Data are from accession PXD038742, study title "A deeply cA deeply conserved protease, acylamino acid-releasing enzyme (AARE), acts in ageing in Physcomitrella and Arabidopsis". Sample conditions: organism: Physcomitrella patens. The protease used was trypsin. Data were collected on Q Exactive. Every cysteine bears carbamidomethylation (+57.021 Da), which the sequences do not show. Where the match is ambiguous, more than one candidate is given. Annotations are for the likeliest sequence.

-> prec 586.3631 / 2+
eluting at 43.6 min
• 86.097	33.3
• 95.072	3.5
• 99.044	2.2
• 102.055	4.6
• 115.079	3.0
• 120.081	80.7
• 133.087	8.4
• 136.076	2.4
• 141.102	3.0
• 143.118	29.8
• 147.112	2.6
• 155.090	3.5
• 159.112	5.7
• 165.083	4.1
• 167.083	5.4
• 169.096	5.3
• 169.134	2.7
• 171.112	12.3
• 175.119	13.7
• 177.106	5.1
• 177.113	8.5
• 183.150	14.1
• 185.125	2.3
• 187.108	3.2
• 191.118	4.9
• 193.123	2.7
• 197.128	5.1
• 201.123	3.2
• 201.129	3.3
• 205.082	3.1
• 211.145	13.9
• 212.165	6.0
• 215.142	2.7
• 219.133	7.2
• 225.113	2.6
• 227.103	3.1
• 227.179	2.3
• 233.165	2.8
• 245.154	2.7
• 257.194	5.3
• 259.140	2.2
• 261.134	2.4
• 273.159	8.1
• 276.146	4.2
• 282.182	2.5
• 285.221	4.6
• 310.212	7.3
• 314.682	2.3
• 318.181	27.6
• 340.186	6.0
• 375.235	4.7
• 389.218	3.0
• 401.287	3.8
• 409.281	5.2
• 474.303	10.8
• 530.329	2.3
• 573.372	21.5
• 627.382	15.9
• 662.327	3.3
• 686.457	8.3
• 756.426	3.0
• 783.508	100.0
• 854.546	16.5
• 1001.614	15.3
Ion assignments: y1 175.119, y3 375.235, y4 474.303, y5 573.372, y6 686.457, y7 783.508, y8 854.546, y9 1001.614, b2 171.112, b3 318.181, b4 389.218, y2-NH3 259.140, a2 143.118, internal AP-CO 141.102, internal AP 169.096, internal PL-CO 183.150, internal VT 201.123, internal PL 211.145, internal APL 282.182, internal PLV 310.212, internal PLVV 409.281, immonium L/I 86.097, immonium F 120.081
Candidates:
1. GIFAPLVVVTR | 0.99
PTMs: none | Molecular formula: C56H94N14O13 | Share of listed intensity explained: 71% | Bond coverage: 8 of 10 | Source protein: Proton gradient regulation 5 (LOC112285341, A0A2K1K7P0) | Protein positions: 64-74 | Observed mass: 1170.712 Da | Residues the ladder does not order: G1-I2, V9-T10